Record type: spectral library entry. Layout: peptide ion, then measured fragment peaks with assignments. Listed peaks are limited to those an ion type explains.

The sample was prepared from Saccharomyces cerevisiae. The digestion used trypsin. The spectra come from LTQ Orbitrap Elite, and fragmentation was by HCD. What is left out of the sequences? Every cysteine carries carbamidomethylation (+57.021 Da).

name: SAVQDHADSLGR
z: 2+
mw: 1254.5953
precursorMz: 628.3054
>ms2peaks
[159.076,0.288] "b2"
[258.146,0.371] "b3"
[432.257,0.472] "y4"
[491.230,0.230] "y9-NH3^2"
[499.736,0.372] "y9^2"
[500.240,0.403] "y9^2 isotope"
[547.285,0.326] "y5"
[549.269,1.000] "y10^2"
[584.795,0.322] "y11^2"
[618.322,0.368] "y6"
[619.303,0.354] "prec-H2O^2"
[619.797,0.479] "prec-NH3^2"
[755.378,0.851] "y7"
[870.413,0.996] "y8"
[998.477,0.640] "y9"
END
P(correct): 99%

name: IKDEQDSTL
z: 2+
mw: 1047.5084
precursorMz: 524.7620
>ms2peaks
[132.102,1.000] "y1"
[233.150,0.642] "y2"
[242.186,0.178] "b2"
[399.684,0.355] "b7-H2O^2"
[450.210,0.360] "b8-H2O^2"
[614.314,0.270] "b5"
[729.345,0.417] "b6"
[798.366,0.299] "b7-H2O"
[816.381,0.608] "b7"
[899.414,0.576] "b8-H2O"
[900.404,0.315] "b8-NH3"
[917.428,0.929] "b8"
[935.429,0.343] "y8"
END
P(correct): 99%

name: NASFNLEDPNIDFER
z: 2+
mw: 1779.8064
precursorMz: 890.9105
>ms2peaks
[186.087,0.376] "b2"
[255.109,0.224] "b3-H2O"
[349.153,0.175] "int(SFN)"
[402.175,0.359] "b4-H2O"
[451.232,0.281] "y3"
[517.203,0.311] "b5-NH3"
[534.231,0.268] "b5"
[566.257,0.413] "y4"
[647.317,0.346] "b6"
[872.443,0.300] "y7-H2O"
[881.918,0.416] "prec-H2O^2"
[1005.465,0.742] "y8"
[1134.504,1.000] "y9"
[1247.605,0.577] "y10"
[1361.638,0.668] "y11"
[1508.716,0.386] "y12"
[1595.757,0.407] "y13"
END
P(correct): 99%